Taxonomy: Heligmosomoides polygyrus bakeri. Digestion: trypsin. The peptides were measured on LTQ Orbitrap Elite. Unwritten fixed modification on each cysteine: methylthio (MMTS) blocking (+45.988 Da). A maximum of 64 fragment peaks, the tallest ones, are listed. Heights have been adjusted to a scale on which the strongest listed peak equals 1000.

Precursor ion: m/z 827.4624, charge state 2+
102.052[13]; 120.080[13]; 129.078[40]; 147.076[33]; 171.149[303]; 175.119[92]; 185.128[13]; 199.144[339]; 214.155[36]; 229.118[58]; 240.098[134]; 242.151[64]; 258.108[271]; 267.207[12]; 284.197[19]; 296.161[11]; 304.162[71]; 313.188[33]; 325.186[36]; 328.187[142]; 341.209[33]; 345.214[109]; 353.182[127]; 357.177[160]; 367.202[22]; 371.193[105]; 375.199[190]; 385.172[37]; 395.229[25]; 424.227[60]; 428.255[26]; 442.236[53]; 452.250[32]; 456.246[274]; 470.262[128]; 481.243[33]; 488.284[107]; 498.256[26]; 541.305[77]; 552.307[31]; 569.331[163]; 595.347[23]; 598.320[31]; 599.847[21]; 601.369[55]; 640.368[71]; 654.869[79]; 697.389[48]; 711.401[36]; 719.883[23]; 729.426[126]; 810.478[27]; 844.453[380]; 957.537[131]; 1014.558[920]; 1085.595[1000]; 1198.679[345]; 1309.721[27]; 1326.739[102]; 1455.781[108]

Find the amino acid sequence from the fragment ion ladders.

Given a precursor m/z of 827.4624 and a charge of 2+, the neutral mass equals 1652.910 Da.

The y ions, taken from the C-terminus, build up from water plus a proton (19.018):
y1 175.119: +156.101 = R
y2 304.162: +129.043 = E
y3 375.199: +71.037 = A
y4 488.284: +113.085 = L/I
y5 601.369: +113.085 = L/I
y6 729.426: +128.057 = Q
y7 844.453: +115.027 = D
y8 957.537: +113.084 = L/I
y9 1014.558: +57.021 = G
y10 1085.595: +71.037 = A
y11 1198.679: +113.084 = L/I
y12 1326.739: +128.060 = Q
y13 1455.781: +129.042 = E
Final y -> MH+: 198.14 = possibly V + V

With a proton (1.007) as the starting point, the b ladder from the N-terminus reads:
b2 199.144: +198.137 = possibly V + V
b3 328.187: +129.043 = E
b4 456.246: +128.059 = Q
b5 569.331: +113.085 = L/I
b6 640.368: +71.037 = A
b7 697.389: +57.021 = G
b8 810.478: +113.089 = L/I

Together the steps give [198.137 Da]EQLAGLDQLLAER, with each open stretch written as its mass. Each L may be isoleucine.

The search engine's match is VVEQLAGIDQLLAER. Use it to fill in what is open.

198.137: VV, 198.137 by calculation
Its calculated mass is 1652.910 Da, and the precursor gives 1652.910.

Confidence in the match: 99%
Marked peaks: a2 = 171.149; y1 = 175.119; LA internal = 185.128; b2 = 199.144; QL-CO internal = 214.155; VE internal = 229.118; EQ-H2O internal = 240.098; QL internal = 242.151; EQ internal = 258.108; y2 = 304.162; QLA internal = 313.188; b3 = 328.187; EQL-H2O internal = 353.182; VEQ internal = 357.177; EQL internal = 371.193; y3 = 375.199; b4 = 456.246; y8-H2O(2+) = 470.262; y4 = 488.284; b5-NH3 = 552.307; b5 = 569.331; y11(2+) = 599.847; y5 = 601.369; b6 = 640.368; y12-H2O(2+) = 654.869; b7 = 697.389; y13-NH3(2+) = 719.883; y6 = 729.426; b8 = 810.478; y7 = 844.453; y8 = 957.537; y9 = 1014.558; y10 = 1085.595; y11 = 1198.679; y12-NH3 = 1309.721; y12 = 1326.739; y13 = 1455.781